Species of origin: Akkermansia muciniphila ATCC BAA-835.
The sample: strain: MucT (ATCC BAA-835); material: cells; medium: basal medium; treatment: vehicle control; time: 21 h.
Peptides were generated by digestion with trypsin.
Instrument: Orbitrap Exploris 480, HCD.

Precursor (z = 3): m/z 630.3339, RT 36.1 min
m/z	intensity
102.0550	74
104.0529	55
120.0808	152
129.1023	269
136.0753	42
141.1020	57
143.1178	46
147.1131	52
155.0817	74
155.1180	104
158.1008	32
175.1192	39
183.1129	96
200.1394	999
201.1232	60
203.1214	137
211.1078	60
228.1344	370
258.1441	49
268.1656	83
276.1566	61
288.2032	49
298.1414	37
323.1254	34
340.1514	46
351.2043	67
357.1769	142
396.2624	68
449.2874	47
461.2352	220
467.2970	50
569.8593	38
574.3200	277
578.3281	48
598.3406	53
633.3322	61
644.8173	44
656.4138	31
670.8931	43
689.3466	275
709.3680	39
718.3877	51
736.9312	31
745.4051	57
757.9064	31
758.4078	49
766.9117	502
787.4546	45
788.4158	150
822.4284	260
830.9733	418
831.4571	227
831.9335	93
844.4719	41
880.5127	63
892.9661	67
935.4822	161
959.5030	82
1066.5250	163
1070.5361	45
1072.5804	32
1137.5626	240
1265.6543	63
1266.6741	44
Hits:
1. NIEPGLKAMFVDIGQEK, 0.99
Mods: none | Error: +1.8 ppm | Intensity explained: 69% | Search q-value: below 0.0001 | Source protein: Ribonuclease G (Amuc_0541, B2UP09) | Location: 49-65 | Neutral mass: 1887.980 Da | Residues whose order the peaks leave open: N1-I2, G5-L6, G14-Q15
Peak assignments: 147.1131 y1 +K, 276.1566 y2 +E, 461.2352 y4 +GQ, 574.3200 y5 +I, 689.3466 y6 +D, 788.4158 y7 +V, 935.4822 y8 +F, 1066.5250 y9 +M, 1137.5626 y10 +A, 1265.6543 y11 +K, 633.3322 y11 2+, 718.3877 y13 2+ +GL, 766.9117 y14 2+ +P, 228.1344 b2 +NI, 357.1769 b3 +E, 129.1023 y1-H2O, 258.1441 y2-H2O, 757.9064 y14-H2O 2+, 822.4284 y15-H2O 2+, 211.1078 b2-NH3, 340.1514 b3-NH3, 200.1394 a2, 155.0817 PG internal, 268.1656 PGL internal, 396.2624 PGLK internal, 467.2970 PGLKA internal, 598.3406 PGLKAM internal, 102.0550 Imm-E, 104.0529 Imm-M, 120.0808 Imm-F, 758.4078 y14-H2O 2+ 13C